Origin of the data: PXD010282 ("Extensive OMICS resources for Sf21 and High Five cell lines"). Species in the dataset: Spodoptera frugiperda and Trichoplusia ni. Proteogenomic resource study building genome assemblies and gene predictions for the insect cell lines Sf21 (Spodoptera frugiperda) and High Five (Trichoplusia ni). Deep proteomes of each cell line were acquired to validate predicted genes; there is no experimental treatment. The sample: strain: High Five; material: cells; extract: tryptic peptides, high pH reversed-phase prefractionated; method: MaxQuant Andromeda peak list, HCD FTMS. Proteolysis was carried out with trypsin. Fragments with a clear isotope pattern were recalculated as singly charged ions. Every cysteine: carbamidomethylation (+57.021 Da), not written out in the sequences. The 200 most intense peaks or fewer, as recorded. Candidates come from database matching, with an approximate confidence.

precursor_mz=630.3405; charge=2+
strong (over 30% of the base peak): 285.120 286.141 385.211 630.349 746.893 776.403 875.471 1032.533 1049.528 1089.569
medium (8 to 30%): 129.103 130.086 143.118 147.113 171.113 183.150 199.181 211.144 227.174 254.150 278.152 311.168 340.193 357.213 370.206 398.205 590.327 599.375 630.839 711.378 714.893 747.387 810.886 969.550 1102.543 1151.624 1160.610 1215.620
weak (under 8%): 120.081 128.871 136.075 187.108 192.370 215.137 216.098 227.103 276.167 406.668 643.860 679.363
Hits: {"VADVVWNSLTR": "high"}
Matched intensity: 36%
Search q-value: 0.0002
Residues the ladder does not order: N7-L9, T10-R11
Annotation:
* 776.403 = y6+
* 875.471 = y7+
* 1089.569 = y9+
* 286.141 = b3+
* 385.211 = b4+
* 590.327 = y5+
* 357.213 = a4+
* 171.113 = b2+
* 143.118 = a2+
* 1160.610 = y10+
* 276.167 = y2+